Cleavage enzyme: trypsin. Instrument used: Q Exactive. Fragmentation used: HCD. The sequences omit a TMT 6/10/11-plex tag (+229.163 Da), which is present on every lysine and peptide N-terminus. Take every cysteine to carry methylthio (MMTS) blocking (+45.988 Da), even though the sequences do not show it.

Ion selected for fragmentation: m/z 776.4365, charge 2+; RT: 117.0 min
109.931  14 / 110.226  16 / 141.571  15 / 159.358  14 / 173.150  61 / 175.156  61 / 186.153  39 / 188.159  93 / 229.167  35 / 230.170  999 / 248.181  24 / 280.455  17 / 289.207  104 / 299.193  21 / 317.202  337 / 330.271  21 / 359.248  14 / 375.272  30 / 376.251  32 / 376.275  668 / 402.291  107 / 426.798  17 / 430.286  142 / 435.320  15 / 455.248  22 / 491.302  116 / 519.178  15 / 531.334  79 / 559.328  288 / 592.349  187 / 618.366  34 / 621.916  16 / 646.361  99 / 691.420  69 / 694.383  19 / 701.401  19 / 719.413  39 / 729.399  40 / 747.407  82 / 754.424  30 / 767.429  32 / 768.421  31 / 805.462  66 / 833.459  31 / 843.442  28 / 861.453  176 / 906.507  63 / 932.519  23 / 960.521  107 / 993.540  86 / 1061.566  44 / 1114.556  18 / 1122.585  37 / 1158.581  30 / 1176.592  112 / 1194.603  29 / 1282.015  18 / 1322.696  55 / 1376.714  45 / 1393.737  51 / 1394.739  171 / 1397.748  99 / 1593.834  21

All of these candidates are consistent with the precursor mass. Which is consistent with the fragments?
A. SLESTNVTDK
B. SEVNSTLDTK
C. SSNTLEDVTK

Option A. Per candidate, the matched b and y ions number 17 for A, 5 for B and 5 for C.

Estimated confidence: 0.99
Labelled peaks: 376.275 = y1 | 491.302 = y2 | 592.349 = y3 | 691.420 = y4 | 805.462 = y5 | 906.507 = y6 | 993.540 = y7 | 1122.585 = y8 | 317.202 = b1 | 430.286 = b2 | 559.328 = b3 | 646.361 = b4 | 747.407 = b5 | 861.453 = b6 | 960.521 = b7 | 1061.566 = b8 | 1176.592 = b9 | 359.248 = y1-NH3 | 729.399 = b5-H2O | 843.442 = b6-H2O | 1158.581 = b9-H2O | 289.207 = a1 | 402.291 = a2 | 531.334 = a3 | 618.366 = a4 | 719.413 = a5 | 833.459 = a6 | 932.519 = a7 | 767.429 = p-H2O 2+ | 230.170 = tag ion